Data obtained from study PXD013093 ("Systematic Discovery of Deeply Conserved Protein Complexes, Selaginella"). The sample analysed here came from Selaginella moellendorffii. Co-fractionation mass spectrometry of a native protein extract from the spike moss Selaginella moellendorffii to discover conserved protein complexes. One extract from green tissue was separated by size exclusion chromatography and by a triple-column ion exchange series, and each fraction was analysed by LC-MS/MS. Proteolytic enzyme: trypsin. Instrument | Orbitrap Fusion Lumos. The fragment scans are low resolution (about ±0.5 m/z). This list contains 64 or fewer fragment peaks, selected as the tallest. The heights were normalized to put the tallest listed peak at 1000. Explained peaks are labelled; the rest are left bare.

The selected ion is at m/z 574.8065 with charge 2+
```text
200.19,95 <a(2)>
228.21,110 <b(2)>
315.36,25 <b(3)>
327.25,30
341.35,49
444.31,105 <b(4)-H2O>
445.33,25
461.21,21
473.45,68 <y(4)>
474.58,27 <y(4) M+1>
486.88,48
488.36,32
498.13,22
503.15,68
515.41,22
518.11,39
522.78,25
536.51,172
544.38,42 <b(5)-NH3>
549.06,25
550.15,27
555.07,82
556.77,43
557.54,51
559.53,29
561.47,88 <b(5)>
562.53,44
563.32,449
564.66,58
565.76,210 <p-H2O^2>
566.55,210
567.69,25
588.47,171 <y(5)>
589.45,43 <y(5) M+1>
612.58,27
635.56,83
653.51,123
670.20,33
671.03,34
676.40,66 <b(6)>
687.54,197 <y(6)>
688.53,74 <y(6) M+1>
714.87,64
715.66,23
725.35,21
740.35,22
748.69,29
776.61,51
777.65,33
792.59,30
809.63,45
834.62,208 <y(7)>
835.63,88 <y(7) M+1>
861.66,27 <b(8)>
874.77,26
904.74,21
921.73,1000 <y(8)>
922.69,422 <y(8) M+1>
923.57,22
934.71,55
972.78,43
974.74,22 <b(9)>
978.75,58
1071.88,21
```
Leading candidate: NISFVDGQLR (99%)
Modifications: none
Precursor error: -0.1 ppm
Cleavages seen: 7 of 9
Measured neutral mass: 1147.598 Da